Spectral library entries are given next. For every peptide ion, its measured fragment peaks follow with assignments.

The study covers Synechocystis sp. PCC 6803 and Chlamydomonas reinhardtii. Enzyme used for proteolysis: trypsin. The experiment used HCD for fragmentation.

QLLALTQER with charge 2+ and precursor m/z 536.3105
129.066	4	?
129.102	4	?
160.067	3	?
162.581	4	?
169.133	5	?
175.119	14	y1
185.128	4	LA internal
196.144	35	?
197.128	22	?
212.922	3	?
214.155	31	a2
215.161	3	a2 isotope
224.139	22	b2-18
225.123	7	b2-17
226.271	33	?
242.150	18	b2
272.868	3	?
304.161	6	y2
310.213	5	?
337.223	10	b3-18
338.207	26	b3-17
355.234	5	b3
408.260	6	b4-18
409.244	6	b4-17
432.219	6	y3
507.571	3	?
527.305	28	prec-18^2
533.266	36	y4
574.231	3	?
591.276	3	?
629.322	4	y5-17
646.350	51	y5
699.379	4	y6-18
717.387	87	y6
830.470	100	y7
943.552	6	y8
Confidence in the match: 99%

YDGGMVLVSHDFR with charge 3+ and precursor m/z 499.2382
136.076	100	imm. Y
153.173	4	?
175.119	7	y1
189.426	4	?
199.181	4	?
207.113	6	?
209.217	4	?
226.275	42	?
230.077	13	DGG internal
233.093	5	?
251.102	6	a2
279.098	4	b2
317.162	5	?
322.186	29	y2
323.666	4	?
345.158	6	GGMV internal
361.117	12	DGGM internal
437.233	8	y7^2
611.168	4	?
661.224	3	?
661.302	24	y5
760.375	29	y6
873.454	27	y7
972.522	8	y8
Confidence in the match: 99%